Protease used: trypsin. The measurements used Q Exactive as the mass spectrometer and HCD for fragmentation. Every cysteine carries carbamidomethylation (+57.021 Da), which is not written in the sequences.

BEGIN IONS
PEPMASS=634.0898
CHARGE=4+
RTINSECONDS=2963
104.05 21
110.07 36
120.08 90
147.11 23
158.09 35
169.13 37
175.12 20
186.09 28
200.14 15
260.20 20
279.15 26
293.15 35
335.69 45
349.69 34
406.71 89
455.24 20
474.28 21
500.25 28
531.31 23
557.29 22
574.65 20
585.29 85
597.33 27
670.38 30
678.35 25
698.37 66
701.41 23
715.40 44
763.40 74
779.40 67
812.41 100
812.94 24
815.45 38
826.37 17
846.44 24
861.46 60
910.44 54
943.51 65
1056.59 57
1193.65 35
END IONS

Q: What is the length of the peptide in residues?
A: 22 amino acid residues.

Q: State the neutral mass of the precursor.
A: 2532.330 Da; that is (m/z − 1.00728) times 4.

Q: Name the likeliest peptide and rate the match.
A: HRGYALNPVANFHLQNGAVLWR (prob. 99%)

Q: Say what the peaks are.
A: b_7 = 812.41; F immonium = 120.08; b_7(2+) = 406.71; b_5 = 585.29; y_13(2+) = 763.40; b_6 = 698.37; y_8 = 943.51; y_15(2+) = 861.46; y_9 = 1056.59; y_7 = 815.45; H immonium = 110.07; y_10 = 1193.65; b_5(2+) = 293.15; y_1-NH3 = 158.09; b_6(2+) = 349.69; a_6 = 670.38; int AN = 186.09; y_10(2+) = 597.33; y_14(2+) = 812.94; y_6 = 701.41; a_5 = 557.29; y_3 = 474.28; y_1 = 175.12; b_8(2+) = 455.24; y_15(3+) = 574.65

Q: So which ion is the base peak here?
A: The peak at m/z 812.41 is assigned to b_7, which represents the first 7 residues (HRGYALN), charge 1+.